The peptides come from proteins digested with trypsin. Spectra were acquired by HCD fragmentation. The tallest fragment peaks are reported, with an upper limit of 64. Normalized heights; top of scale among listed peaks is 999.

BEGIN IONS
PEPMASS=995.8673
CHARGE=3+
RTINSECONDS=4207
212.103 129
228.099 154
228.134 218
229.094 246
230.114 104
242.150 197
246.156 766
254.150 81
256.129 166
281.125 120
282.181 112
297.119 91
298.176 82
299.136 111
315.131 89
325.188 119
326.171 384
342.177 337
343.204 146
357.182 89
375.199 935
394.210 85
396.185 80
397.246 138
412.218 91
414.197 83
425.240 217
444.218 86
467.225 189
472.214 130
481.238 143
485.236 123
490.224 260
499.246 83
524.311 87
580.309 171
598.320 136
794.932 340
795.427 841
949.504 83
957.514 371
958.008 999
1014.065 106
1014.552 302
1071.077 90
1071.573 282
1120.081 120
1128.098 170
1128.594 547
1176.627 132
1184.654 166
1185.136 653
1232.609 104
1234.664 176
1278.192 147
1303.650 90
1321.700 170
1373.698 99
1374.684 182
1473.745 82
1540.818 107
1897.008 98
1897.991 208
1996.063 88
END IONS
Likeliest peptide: LAGTSSVINDLPLDVVAATFNLERNEAR (prob. 0.90)
Molecular formula: C129H213N37O44
Theoretical neutral mass: 2984.5567 Da
Error: +7.8 ppm
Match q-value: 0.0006
Neutral mass: 2984.580 Da
Residues the ladder does not order: L1-G3, S5-D10, P12-D14, V15-N25, A27-R28
Annotation: 212.103 is internal AGT-H2O | 228.134 is internal IN | 230.114 is internal AGT | 242.150 is b3 | 246.156 is y2 | 297.119 is internal NEA-H2O | 315.131 is internal NEA | 325.188 is b4-H2O | 326.171 is internal DLP | 343.204 is b4 | 375.199 is y3 | 412.218 is b5-H2O | 425.240 is internal PLDV | 472.214 is y4-NH3 | 499.246 is b6-H2O | 524.311 is internal PLDVV | 598.320 is b7-H2O | 795.427 is y14²⁺ | 949.504 is y17-NH3²⁺ | 958.008 is y17²⁺ | 1014.552 is y18²⁺ | 1071.573 is b11 | 1120.081 is y20-H2O²⁺ | 1176.627 is y21-H2O²⁺ | 1232.609 is y10-NH3 | 1303.650 is y11-NH3 | 1373.698 is y12-H2O | 1374.684 is y12-NH3 | 1473.745 is y13-NH3 | 1897.008 is y17-H2O | 1897.991 is y17-NH3